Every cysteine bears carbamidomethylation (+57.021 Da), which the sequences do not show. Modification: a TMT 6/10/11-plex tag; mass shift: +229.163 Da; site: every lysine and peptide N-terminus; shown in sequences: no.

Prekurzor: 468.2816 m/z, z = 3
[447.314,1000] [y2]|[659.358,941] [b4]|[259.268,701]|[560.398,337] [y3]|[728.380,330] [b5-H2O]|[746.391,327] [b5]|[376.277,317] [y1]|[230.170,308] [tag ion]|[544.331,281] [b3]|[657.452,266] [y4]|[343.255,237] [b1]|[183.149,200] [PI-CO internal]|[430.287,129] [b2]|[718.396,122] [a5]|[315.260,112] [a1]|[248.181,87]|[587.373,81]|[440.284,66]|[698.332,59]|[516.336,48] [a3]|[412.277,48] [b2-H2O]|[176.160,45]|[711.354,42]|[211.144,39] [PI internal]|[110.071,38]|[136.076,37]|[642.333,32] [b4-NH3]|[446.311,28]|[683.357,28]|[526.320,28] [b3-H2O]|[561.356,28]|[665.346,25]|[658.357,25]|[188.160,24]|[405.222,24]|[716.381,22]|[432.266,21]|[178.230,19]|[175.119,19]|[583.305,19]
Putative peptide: ISNDSPIAK, 99%
Mods: only the fixed ones | Calculated mass: 1401.8233 Da | Precursor mass error: -0.3 ppm | Intensity explained: 78% | Backbone bonds with an ion: 8 of 8 | Protein match: Transcription elongation factor GreA (greA, P80240) | Taxon: Bacillus subtilis | Measured neutral mass: 1401.823 Da | Stretches of unproven order: none

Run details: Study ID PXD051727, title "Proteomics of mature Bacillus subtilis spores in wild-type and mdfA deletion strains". The sample is from Bacillus subtilis PY79. The protease used was trypsin. Run on Orbitrap Fusion.